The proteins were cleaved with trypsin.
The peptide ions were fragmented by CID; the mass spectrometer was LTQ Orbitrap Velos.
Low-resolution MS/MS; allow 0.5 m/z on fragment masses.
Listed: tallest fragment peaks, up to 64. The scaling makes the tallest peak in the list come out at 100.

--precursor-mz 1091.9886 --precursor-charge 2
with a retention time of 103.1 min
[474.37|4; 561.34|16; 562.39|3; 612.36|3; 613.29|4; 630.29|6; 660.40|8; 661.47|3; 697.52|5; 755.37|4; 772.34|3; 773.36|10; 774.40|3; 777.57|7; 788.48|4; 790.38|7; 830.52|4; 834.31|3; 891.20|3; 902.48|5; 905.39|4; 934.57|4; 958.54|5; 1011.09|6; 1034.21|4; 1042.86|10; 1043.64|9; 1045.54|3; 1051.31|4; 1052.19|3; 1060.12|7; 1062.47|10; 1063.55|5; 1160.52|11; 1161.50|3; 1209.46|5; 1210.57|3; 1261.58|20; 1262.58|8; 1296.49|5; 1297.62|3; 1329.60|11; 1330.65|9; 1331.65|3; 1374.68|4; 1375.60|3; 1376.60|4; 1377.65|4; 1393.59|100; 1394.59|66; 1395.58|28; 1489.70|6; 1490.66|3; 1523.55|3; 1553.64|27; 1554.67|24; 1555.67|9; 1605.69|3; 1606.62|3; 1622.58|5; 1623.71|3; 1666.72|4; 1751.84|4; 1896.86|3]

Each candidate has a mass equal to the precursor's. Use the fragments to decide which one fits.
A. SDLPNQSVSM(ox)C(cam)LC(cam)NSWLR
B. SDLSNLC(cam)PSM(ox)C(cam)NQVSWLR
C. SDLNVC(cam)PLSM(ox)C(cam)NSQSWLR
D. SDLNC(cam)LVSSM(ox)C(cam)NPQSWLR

B = SDLSNLC(cam)PSM(ox)C(cam)NQVSWLR. Matched ions (b and y): 4 for A, 21 for B, 4 for C and 5 for D.

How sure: 0.99
Annotation:
474.37,y3
561.34,y4
562.39,y4 13C
612.36,b6-H2O
613.29,b6-NH3
630.29,b6
660.40,y5
661.47,y5 13C
697.52,y11^2
772.34,b7-H2O
773.36,b7-NH3
774.40,b7-NH3 13C
777.57,y12^2
788.48,y6
790.38,b7
902.48,y7
934.57,y15^2
1045.54,y8-NH3
1062.47,y8
1063.55,y8 13C
1209.46,y9
1210.57,y9 13C
1296.49,y10
1297.62,y10 13C
1376.60,y11-NH3
1393.59,y11
1394.59,y11 13C
1395.58,b12
1523.55,b13
1553.64,y12
1554.67,y12 13C
1605.69,b14-NH3
1606.62,b14-NH3 13C
1622.58,b14
1623.71,b14 13C
1666.72,y13